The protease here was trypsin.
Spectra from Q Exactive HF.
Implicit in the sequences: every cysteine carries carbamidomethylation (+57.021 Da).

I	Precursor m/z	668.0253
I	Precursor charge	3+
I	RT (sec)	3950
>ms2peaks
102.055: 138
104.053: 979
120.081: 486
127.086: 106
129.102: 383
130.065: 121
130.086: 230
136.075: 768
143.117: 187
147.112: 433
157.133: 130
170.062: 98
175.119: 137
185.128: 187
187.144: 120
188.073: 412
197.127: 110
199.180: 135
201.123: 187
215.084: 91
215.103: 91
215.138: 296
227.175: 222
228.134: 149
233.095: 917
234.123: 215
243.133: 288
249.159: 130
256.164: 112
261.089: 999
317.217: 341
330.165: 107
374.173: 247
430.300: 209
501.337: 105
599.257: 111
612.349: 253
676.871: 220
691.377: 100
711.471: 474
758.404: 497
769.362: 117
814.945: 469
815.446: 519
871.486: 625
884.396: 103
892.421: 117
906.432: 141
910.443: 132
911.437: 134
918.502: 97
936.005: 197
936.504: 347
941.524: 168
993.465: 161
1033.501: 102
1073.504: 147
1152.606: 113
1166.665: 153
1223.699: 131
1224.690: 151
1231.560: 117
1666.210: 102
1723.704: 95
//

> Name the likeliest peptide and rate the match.
  MELLYEGPKDDPIALGIK [very high, 99%]

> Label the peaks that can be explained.
261.089 b2 | 104.053 M immonium | 233.095 a2 | 136.075 Y immonium | 871.486 y16^2+ | 815.446 y15^2+ 13C | 758.404 y14^2+ | 711.471 y7 | 814.945 y15^2+ | 147.112 y1 | 129.102 y1-18 | 936.504 y17^2+ 13C | 317.217 y3 | 215.138 internal EL-28 | 243.133 internal EL | 612.349 y12^2+ | 374.173 b3 | 130.086 y1-17 | 227.175 internal LL | 676.871 y13^2+ | 430.300 y4 | 936.005 y17^2+ | 185.128 internal IA | 941.524 y9 | 1166.665 y11 | 102.055 E immonium | 199.180 internal LL-28 | 1223.699 y12 | 157.133 internal IA-28 | 501.337 y5